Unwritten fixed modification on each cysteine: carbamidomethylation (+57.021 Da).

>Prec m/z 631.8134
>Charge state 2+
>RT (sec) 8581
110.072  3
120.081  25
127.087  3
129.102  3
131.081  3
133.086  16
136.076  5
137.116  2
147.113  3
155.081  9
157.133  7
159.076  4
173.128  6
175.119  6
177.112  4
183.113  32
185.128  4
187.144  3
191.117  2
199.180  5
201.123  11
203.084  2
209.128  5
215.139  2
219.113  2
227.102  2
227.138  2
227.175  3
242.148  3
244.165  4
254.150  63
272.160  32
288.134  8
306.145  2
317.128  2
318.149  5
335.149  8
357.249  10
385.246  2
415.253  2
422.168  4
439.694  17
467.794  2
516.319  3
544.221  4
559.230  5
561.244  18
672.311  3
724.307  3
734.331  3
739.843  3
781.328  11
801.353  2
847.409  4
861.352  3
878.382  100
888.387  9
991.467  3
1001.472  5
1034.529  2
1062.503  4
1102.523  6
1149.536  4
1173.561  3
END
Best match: ISALPGYPECR (prob. 99%)
Modified residues: only the fixed ones | Elemental formula: C55H87N15O17S | Intensity explained: 70% | Observed mass: 1261.612 Da
Peaks accounted for:
int PG-CO 127.087
int SA-CO 131.081
Imm-Y 136.076
int PG 155.081
int AL-CO 157.133
int SA 159.076
a2 173.128
y1 175.119
b2-H2O 183.113
int AL 185.128
b2 201.123
int PE 227.102
a3 244.165
b3-H2O 254.150
b3 272.160
y2 335.149
a4 357.249
b4 385.246
y7^2 439.694
y4-NH3 544.221
y4 561.244
y5 724.307
y6 781.328
y7-NH3 861.352
y7 878.382
y8 991.467
y9 1062.503
y10 1149.536

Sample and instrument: The sample is from Homo sapiens. The proteins had been digested by trypsin. Fragmentation mode: HCD.